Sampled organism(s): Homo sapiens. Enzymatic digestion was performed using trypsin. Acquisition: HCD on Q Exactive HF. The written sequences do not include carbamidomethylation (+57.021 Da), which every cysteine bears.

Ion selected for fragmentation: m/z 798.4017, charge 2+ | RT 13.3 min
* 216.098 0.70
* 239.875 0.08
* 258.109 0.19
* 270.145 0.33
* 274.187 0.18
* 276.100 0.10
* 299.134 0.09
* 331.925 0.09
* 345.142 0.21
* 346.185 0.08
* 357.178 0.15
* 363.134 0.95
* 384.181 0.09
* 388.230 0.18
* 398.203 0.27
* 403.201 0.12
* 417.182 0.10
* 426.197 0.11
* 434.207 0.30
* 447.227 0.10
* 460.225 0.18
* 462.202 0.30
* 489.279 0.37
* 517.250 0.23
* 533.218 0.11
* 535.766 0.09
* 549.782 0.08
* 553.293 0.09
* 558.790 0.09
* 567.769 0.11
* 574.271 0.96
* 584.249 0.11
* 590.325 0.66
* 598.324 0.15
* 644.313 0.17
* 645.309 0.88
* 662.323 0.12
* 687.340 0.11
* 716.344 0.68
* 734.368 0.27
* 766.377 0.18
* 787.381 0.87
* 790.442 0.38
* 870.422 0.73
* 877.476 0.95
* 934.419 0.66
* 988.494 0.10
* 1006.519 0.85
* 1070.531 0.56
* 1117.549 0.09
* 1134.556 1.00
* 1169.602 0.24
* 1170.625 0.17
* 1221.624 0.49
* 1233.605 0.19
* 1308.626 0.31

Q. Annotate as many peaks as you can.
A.
* 270.145 = b3-H2O
* 274.187 = y2
* 345.142 = int SQE
* 357.178 = b4-H2O
* 388.230 = y3
* 489.279 = y4
* 558.790 = y9-H2O++
* 590.325 = y5
* 790.442 = y6
* 877.476 = y7
* 988.494 = y8-H2O
* 1006.519 = y8
* 1117.549 = y9-NH3
* 1221.624 = y10
* 1308.626 = y11

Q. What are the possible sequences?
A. {"VSTSSQESK(lac)TTNVR": "very likely, 90%"}

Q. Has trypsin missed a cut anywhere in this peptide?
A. No site was missed.

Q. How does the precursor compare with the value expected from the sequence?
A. Since the calculated m/z is 798.3972, the error works out to +5.6 ppm.

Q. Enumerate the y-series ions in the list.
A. y2, y3, y4, y5, y6, y7, y8, y10 and y11.